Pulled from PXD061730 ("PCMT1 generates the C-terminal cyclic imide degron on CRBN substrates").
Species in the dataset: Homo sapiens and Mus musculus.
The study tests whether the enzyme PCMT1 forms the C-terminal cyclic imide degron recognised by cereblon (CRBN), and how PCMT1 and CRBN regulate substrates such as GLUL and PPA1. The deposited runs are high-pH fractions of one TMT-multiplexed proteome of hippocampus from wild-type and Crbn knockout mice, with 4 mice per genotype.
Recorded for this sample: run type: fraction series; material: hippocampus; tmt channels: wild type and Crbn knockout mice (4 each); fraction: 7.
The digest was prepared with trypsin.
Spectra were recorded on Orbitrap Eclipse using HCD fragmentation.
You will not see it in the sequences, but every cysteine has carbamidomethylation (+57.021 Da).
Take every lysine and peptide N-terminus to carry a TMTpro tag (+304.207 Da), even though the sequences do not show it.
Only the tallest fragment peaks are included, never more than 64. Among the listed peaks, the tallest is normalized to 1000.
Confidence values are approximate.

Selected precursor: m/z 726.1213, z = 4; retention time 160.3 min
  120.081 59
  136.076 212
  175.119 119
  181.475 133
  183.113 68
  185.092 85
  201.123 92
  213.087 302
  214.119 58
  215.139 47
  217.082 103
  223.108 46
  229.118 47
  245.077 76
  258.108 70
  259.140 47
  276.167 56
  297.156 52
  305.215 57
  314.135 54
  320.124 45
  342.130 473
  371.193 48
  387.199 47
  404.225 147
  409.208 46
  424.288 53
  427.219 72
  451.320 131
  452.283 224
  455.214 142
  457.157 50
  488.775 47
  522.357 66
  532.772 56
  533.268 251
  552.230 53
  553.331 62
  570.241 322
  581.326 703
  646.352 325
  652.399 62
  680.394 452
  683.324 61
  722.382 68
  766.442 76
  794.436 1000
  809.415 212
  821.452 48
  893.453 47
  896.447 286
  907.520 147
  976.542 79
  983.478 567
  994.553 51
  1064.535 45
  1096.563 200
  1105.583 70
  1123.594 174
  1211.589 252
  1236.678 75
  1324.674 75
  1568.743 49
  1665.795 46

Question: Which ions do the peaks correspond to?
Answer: 120.081 = imm. F, 136.076 = imm. Y, 175.119 = y1, 183.113 = internal IS-H2O, 185.092 = internal PD-CO, 201.123 = internal IS, 213.087 = internal PD, 214.119 = internal VN, 217.082 = internal SE, 229.118 = internal EV, 245.077 = internal DE, 258.108 = internal EQ, 259.140 = y2-NH3, 276.167 = y2, 305.215 = tag ion, 342.130 = internal PDE, 371.193 = internal IEQ, 387.199 = y3-NH3, 404.225 = y3, 424.288 = a1, 427.219 = internal SELP, 452.283 = b1, 455.214 = internal ELPD, 533.268 = y4, 553.331 = a2, 570.241 = internal PDEID, 581.326 = b2, 646.352 = y5, 652.399 = a3, 680.394 = b3, 683.324 = internal PDEIDI, 766.442 = a4, 794.436 = b4, 809.415 = y6, 896.447 = y7, 907.520 = b5, 976.542 = b6-H2O, 983.478 = y8, 994.553 = b6, 1096.563 = y9, 1105.583 = b7-H2O, 1123.594 = b7, 1211.589 = y10, 1236.678 = b8, 1324.674 = y11, 1568.743 = y13, 1665.795 = y14

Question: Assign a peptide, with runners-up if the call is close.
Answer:
#1 FEVNISELPDEIDISSYIEQTR (99%)